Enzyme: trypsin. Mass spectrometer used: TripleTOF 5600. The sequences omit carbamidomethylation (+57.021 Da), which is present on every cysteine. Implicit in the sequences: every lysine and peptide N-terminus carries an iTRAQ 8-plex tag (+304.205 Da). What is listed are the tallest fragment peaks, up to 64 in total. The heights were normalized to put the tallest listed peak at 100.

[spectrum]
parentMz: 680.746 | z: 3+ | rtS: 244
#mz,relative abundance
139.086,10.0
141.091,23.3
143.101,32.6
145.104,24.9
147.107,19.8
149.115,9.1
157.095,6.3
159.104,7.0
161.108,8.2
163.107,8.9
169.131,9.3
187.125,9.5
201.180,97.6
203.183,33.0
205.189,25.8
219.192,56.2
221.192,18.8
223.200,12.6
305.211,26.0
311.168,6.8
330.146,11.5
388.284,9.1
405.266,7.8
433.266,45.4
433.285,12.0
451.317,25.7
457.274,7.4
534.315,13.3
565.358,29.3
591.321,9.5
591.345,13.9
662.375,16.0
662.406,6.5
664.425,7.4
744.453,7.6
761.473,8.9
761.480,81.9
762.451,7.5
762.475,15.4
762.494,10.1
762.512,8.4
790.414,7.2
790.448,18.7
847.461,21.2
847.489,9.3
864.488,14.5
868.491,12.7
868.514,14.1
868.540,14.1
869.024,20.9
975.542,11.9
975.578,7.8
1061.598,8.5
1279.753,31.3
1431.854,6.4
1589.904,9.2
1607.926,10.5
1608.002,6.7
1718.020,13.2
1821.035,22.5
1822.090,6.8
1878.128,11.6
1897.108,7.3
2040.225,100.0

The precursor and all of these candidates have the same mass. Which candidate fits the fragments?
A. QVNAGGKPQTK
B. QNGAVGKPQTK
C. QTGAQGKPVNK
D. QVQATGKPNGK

C - QTGAQGKPVNK. The matched b and y ions number 4 for A, 3 for B, 11 for C and 3 for D.

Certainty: 0.99
Peak assignments:
* 2040.225 = parent
* 761.480 = y4
* 433.266 = b1
* 1279.753 = b7
* 565.358 = y2
* 305.211 = intact tag
* 451.317 = y1
* 847.461 = b6
* 662.375 = b4
* 591.345 = b3
* 534.315 = b2
* 1589.904 = b10
* 744.453 = y4-NH3
* 664.425 = y3
* 311.168 = int. PVN